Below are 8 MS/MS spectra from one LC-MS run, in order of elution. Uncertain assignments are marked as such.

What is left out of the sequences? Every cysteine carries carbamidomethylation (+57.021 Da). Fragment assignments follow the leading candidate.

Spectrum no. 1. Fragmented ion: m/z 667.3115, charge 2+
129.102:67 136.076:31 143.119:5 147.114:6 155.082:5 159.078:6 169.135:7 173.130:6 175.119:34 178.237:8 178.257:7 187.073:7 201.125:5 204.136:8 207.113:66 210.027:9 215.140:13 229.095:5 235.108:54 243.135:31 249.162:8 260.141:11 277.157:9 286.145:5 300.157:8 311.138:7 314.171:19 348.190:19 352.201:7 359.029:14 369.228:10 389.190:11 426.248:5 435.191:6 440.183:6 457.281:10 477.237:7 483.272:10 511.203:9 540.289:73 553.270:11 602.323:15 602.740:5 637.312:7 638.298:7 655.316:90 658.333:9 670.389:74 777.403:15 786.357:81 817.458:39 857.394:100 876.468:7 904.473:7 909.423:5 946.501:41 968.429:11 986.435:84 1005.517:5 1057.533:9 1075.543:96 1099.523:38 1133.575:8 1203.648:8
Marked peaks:
* 175.12 = y1
* 369.23 = y3
* 426.25 = y4
* 483.27 = y5
* 540.29 = y6
* 655.32 = y7
* 786.36 = y8
* 857.39 = y9
* 986.44 = y10
* 1099.52 = y11
* 235.11 = b2
* 348.19 = b3
* 477.24 = b4
* 352.20 = y3-17
* 968.43 = y10-18
* 207.11 = a2
* 155.08 = internal GP
* 215.14 = internal LE-28
* 243.14 = internal LE
* 249.16 = internal YL-28
* 277.16 = internal YL
* 314.17 = internal LEA
* 136.08 = imm. Y
What it could be:
1) AYLEAMN(+0.98)GGGPPR	high, 99%
Mods: deamidation on N7; Precursor mass error: -3.6 ppm; Share of listed intensity explained: 57%; Precursor neutral mass: 1332.608 Da

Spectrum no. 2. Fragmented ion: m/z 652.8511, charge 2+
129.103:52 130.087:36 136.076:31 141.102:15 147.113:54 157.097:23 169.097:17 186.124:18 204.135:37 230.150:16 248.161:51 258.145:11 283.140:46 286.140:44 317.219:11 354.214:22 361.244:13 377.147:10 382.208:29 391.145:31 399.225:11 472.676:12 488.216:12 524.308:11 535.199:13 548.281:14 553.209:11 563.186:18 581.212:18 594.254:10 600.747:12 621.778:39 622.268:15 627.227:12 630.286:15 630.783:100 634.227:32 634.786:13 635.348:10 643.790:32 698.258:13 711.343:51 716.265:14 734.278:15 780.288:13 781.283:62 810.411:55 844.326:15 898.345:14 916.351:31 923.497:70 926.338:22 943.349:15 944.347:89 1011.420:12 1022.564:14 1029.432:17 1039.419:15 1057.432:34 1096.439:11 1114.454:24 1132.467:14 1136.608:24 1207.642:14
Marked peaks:
* 548.28 = y5
* 711.34 = y6
* 810.41 = y7
* 923.50 = y8
* 1022.56 = y9
* 1136.61 = y10
* 1207.64 = y11
* 169.10 = b2
* 283.14 = b3
* 382.21 = b4
* 141.10 = a2
* 354.21 = a4
* 136.08 = imm. Y
What it could be:
1) PANVLVYATSNR	high, 99%
Mods: none; Precursor mass error: -0.6 ppm; Share of listed intensity explained: 25%; Precursor neutral mass: 1303.688 Da

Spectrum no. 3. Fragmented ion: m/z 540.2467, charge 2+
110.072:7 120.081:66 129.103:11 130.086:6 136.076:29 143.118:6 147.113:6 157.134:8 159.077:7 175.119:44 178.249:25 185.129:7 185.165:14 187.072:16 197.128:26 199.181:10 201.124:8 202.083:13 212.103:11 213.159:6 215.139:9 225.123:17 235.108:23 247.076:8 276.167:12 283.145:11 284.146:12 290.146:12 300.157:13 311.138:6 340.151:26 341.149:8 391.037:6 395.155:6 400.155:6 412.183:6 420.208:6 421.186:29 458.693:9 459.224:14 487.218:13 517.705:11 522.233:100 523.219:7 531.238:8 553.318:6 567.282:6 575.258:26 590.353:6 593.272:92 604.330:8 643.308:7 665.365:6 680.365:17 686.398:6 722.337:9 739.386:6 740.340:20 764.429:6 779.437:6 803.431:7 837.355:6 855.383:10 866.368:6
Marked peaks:
* 175.12 = y1
* 290.15 = y2
* 421.19 = y3
* 522.23 = y4
* 593.27 = y5
* 740.34 = y6
* 837.36 = y7
* 340.15 = b3
* 487.22 = b4
* 575.26 = y5-18
* 722.34 = y6-18
* 225.12 = b2-18
* 215.14 = a2
* 459.22 = a4
* 531.24 = precursor-18^2
* 247.08 = internal MD
* 120.08 = imm. F
What it could be:
1) ELD(-18.01)FATMDR	medium, 80%
2) E(-18.01)LDFATMDR	very low, 5%
Precursor neutral mass: 1078.479 Da

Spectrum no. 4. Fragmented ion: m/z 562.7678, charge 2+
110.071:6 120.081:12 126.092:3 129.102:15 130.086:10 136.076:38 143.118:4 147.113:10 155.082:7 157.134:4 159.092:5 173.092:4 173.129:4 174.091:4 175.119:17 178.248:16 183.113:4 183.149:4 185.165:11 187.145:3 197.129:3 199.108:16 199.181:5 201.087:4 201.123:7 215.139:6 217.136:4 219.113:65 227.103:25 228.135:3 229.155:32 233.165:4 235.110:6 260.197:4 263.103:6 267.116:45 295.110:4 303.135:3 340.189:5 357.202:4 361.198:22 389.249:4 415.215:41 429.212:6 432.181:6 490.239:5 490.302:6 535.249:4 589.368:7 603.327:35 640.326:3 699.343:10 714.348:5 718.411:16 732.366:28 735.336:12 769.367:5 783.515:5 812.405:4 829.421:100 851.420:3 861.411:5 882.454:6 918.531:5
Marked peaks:
* 175.12 = y1
* 361.20 = y2
* 490.24 = y3
* 603.33 = y4
* 732.37 = y5
* 829.42 = y6
* 415.22 = y6^2
* 295.11 = b2
* 714.35 = y5-18
* 812.41 = y6-17
* 267.12 = a2
* 199.11 = internal PE-28
* 227.10 = internal PE
* 340.19 = internal PEL
* 429.21 = internal LEW
* 136.08 = imm. Y
* 159.09 = imm. W
What it could be:
1) YMPELEWR selected as M+1	high, 99%
Mods: none; Share of listed intensity explained: 52%; Precursor neutral mass: 1123.521 Da (M+1 peak)

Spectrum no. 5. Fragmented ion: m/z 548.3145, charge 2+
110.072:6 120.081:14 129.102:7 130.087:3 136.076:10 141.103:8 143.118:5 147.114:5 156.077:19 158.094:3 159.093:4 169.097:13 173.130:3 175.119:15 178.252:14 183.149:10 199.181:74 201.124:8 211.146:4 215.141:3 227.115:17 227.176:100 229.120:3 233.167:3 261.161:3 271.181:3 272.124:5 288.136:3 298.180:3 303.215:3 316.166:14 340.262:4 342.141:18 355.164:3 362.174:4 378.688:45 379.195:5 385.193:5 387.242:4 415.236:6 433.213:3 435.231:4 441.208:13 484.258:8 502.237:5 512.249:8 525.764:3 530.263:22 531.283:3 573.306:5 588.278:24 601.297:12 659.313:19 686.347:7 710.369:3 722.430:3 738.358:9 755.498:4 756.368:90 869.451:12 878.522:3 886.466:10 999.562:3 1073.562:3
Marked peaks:
* 156.08 = y1
* 227.12 = y2
* 342.14 = y3
* 441.21 = y4
* 588.28 = y5
* 659.31 = y6
* 756.37 = y7
* 378.69 = y7^2
* 869.45 = y8
* 435.23 = y8^2
* 227.18 = b2
* 340.26 = b3
* 738.36 = y7-18
* 199.18 = a2
* 141.10 = internal PA-28
* 169.10 = internal PA
* 183.15 = internal IP-28
* 211.15 = internal IP
* 316.17 = internal PAF
* 362.17 = internal FVD
* 415.24 = internal PAFV
* 530.26 = internal PAFVD
* 601.30 = internal PAFVDA
* 110.07 = imm. H
* 120.08 = imm. F
What it could be:
1) LLIPAFVDAH	high, 99%
Mods: none; Precursor mass error: +1.8 ppm; Share of listed intensity explained: 74%; Precursor neutral mass: 1094.614 Da; Cleavage: one end was not made by the enzyme

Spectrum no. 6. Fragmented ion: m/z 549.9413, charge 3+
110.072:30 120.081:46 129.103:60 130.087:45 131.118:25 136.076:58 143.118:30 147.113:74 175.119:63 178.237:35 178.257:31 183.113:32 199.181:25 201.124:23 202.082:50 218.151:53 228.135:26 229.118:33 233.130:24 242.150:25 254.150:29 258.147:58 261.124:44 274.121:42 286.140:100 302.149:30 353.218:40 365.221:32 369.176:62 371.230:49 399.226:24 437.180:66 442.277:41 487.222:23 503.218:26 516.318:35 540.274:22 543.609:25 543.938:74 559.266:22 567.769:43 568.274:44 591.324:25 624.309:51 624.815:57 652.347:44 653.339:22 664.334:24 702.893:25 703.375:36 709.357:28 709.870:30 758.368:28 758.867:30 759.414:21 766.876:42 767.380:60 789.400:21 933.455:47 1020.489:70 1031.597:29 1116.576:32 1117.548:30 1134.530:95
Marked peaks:
* 147.11 = y1
* 218.15 = y2
* 129.10 = y1-18
* 130.09 = y1-17
* 201.12 = y2-17
* 258.15 = y5-18^2
* 274.12 = b3-18
* 543.94 = precursor-18^3
* 120.08 = imm. F
* 136.08 = imm. Y
What it could be:
1) AYGKNFDRYVESAK	very low, 15%
2) LLDGNGAAAEAMRMAR selected as M+1	very low, 15%
Precursor neutral mass: 1646.802 Da

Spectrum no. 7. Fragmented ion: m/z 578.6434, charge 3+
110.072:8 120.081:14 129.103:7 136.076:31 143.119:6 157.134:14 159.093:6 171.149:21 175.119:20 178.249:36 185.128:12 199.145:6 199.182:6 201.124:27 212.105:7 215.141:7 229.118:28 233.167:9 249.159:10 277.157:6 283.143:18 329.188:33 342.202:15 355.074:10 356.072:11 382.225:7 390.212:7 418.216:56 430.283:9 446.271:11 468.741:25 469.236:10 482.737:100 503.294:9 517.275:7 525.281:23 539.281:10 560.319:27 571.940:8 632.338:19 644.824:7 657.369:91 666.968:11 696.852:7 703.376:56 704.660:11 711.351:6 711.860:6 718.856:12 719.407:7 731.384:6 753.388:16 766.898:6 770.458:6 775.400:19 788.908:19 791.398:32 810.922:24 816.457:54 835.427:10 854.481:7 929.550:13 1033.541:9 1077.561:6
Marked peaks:
* 175.12 = y1
* 446.27 = y4
* 560.32 = y5
* 657.37 = y6
* 329.19 = y6^2
* 770.46 = y7
* 718.86 = y13^2
* 775.40 = y14^2
* 810.92 = y15^2
* 185.13 = b2
* 835.43 = b8
* 1077.56 = b10
* 766.90 = y14-17^2
* 157.13 = a2
* 283.14 = internal PNA
What it could be:
1) IALGLTLDEIPNAVTR and a calcium ion in place of two protons (+37.947 Da), position not fixed by the fragments	fairly high, 90%
Precursor neutral mass: 1732.908 Da

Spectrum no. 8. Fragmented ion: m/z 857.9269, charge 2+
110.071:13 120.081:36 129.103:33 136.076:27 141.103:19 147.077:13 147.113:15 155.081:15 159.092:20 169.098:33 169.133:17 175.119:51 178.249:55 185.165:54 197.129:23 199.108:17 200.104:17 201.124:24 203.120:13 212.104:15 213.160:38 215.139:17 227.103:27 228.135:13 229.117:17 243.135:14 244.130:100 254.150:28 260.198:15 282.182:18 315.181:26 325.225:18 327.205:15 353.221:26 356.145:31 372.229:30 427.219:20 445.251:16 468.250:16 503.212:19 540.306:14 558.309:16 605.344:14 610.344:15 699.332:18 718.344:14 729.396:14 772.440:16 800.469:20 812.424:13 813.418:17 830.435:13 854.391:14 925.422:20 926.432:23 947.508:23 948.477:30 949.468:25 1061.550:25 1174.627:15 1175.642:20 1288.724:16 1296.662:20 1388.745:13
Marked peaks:
* 175.12 = y1
* 800.47 = y8
* 1296.66 = y12
* 199.11 = b2
* 228.14 = a3
* 120.08 = imm. F
* 136.08 = imm. Y
What it could be:
1) TPGYSDFFGEVVGALR	low, 40%
Precursor neutral mass: 1713.839 Da

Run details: Biological source: Moorella thermoacetica ATCC 39073. Proteomics of the Moorella thermoacetica-CdS photosynthetic biohybrid system, aiming to clarify electron transport, CO2 fixation and energy production. The sample: strain: ATCC 39073. Proteolysis: trypsin. Precursors were fragmented using HCD; instrument: Orbitrap Fusion Lumos.